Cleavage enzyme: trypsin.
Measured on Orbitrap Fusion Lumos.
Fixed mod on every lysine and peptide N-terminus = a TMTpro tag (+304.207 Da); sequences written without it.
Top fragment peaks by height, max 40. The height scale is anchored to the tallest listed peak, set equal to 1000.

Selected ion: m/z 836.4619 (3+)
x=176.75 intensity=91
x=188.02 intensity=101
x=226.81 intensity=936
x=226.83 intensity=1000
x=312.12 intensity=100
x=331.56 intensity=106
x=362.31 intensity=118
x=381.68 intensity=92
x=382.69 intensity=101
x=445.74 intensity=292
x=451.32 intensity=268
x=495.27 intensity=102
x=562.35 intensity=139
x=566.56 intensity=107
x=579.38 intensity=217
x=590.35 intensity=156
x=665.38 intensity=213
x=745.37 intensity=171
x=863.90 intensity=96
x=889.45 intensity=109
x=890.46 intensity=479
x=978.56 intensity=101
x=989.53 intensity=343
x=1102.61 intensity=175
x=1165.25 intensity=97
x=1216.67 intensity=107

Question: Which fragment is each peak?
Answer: y1 at 451.32, a3 at 562.35, y2 at 579.38, b3 at 590.35, b5 at 890.46, y6 at 978.56, b6 at 989.53, b7 at 1102.61, b8 at 1216.67

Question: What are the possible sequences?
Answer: DLGWNVINLAEGNDLQK, probability 0.99